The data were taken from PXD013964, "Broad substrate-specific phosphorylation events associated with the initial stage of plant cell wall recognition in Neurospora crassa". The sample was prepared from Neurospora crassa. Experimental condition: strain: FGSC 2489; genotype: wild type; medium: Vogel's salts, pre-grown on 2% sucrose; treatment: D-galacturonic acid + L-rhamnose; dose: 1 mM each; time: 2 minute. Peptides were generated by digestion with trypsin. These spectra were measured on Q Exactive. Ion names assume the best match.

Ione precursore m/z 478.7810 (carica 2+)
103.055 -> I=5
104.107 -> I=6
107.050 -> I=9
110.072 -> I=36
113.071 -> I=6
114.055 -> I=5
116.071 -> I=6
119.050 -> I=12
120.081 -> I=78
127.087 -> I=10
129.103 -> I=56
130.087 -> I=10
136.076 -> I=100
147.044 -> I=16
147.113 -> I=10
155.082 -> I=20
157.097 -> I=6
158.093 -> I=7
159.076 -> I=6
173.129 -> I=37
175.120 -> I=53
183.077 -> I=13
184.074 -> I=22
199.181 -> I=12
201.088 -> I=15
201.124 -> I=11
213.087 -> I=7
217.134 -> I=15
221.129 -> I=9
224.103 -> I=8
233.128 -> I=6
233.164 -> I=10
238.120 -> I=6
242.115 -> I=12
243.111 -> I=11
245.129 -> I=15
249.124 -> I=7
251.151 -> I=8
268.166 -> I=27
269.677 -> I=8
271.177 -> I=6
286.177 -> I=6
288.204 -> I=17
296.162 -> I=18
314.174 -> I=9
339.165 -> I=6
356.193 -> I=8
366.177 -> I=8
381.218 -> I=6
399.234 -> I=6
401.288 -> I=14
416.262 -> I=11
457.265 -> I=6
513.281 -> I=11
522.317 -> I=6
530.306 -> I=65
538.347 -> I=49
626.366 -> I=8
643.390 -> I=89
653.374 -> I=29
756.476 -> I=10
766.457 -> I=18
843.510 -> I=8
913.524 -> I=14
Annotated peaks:
175.12	y1
288.20	y2
416.26	y3
530.31	y4
643.39	y5
756.48	y6
843.51	y7
114.06	b1
201.09	b2
314.17	b3
158.09	y1-NH3
271.18	y2-NH3
399.23	y3-NH3
513.28	y4-NH3
626.37	y5-NH3
183.08	b2-H2O
296.16	b3-H2O
286.18	a3
356.19	int(LNQ)
Peptide candidates:
- [Acetyl]-ASLLNQLR | 99%
Elemental formula: C41H73N13O13
Precursor mass error: +2.5 ppm
Backbone bonds with an ion: 7 of 7
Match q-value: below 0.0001
Source protein: Transaldolase (NCU06142, Q7S5E6)
Position in protein: 2-9